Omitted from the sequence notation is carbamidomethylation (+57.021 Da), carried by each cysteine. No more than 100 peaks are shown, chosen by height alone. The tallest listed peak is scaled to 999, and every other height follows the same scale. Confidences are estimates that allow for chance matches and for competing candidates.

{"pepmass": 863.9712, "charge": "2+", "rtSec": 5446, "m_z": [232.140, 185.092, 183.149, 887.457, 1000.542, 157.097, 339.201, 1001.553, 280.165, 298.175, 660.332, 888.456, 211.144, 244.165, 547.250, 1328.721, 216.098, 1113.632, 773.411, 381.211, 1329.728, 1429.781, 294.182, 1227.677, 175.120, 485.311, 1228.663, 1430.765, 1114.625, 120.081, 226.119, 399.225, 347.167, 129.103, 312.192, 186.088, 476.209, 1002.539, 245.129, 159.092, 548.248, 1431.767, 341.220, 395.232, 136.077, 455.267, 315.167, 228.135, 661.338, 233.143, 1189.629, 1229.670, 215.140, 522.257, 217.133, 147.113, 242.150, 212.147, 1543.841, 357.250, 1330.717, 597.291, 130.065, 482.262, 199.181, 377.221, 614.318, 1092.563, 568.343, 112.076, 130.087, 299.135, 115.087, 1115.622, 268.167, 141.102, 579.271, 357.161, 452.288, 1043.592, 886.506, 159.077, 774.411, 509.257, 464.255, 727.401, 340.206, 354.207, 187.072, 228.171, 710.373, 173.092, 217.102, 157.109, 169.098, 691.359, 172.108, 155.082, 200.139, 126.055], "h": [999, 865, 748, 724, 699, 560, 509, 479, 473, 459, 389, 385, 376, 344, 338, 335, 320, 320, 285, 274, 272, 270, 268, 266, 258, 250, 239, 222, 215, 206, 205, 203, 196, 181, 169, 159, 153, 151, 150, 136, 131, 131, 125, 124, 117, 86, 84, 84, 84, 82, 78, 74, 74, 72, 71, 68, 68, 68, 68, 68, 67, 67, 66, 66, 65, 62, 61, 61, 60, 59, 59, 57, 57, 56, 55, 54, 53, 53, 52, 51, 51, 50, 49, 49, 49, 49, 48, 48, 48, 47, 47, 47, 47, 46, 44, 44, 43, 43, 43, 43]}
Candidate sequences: {"SPLTTNLINLLAEN[+0.9840]GR": 0.99}
PTMs: deamidation on N14
Molecular formula: C74H127N21O26
Theoretical neutral mass: 1725.9261 Da
Precursor error: +1.0 ppm
Explained intensity: 68%
Backbone bonds with an ion: 14 of 15
Protein match: ATP synthase peripheral stalk subunit OSCP, mitochondrial (ATP5PO, P48047)
Organism: Homo sapiens
Assigned peaks:
ion	m/z
a2	157.097
y1-H2O	157.109
y1	175.120
internal-PL-CO	183.149
b2	185.092
internal-NL-CO	200.139
internal-PL	211.144
internal-PL+i	212.147
internal-LT	215.140
internal-TN	216.098
internal-TN+i	217.102
internal-NL	228.135
y2	232.140
y2+i	233.143
b3-H2O	280.165
internal-PLT-H2O	294.182
b3	298.175
internal-PLT	312.192
internal-NLI	341.220
y3	347.167
b4-H2O	381.211
b4	399.225
y4	476.209
b5-H2O	482.262
y5	547.250
y5+i	548.248
b6-NH3	597.291
b6	614.318
y6	660.332
y6+i	661.338
b7-NH3	710.373
b7	727.401
y7	773.411
y7+i	774.411
y8	887.457
y8+i	888.456
y9	1000.542
y9+i	1001.553
y10	1113.632
y11	1227.677
y12	1328.721
y12+i	1329.728
y13	1429.781

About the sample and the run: In terms of species, the sample is from Homo sapiens. For these spectra the fragmentation method was HCD.